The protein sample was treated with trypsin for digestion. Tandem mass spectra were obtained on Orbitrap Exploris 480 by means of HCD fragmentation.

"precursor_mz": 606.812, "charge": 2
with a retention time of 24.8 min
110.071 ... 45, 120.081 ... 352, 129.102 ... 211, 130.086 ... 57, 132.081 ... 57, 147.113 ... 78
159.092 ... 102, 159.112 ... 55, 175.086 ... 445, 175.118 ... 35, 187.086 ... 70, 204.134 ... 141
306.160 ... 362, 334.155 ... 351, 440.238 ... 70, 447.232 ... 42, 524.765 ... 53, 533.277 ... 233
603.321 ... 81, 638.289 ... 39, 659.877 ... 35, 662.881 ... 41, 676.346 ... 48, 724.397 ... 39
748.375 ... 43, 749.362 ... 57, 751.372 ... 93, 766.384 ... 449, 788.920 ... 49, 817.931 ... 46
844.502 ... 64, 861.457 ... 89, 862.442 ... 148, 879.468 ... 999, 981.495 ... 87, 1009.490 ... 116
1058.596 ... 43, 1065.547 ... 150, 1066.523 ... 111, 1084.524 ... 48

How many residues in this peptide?
9 residues in total.

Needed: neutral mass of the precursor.
The calculation (m/z − 1.00728) × 2 returns 1211.609 Da.

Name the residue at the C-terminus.
Lysine, K.

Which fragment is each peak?
y1 = 147.113 | y2 = 204.134 | y5 = 603.321 | y6 = 766.384 | y7 = 879.468 | y7 2+ = 440.238 | y8 = 1065.547 | y8 2+ = 533.277 | b2 = 334.155 | b7 = 1009.490 | y1-H2O = 129.102 | y1-NH3 = 130.086 | y6-H2O = 748.375 | y7-H2O = 861.457 | y8-NH3 2+ = 524.765 | b6-H2O = 862.442 | a2 = 306.160 | a7 = 981.495 | Imm-F = 120.081 | Imm-W = 159.092

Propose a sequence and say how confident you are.
FWLYRNEGK [very high]

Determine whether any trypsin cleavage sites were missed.
It contains 1, located after R5.

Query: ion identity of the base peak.
The peak at m/z 879.468 comes from y7, that is, the last 7 residues (LYRNEGK), charge 1+.

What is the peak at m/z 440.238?
The peak at m/z 440.238 comes from y7 2+, that is, the last 7 residues (LYRNEGK), charge 2+.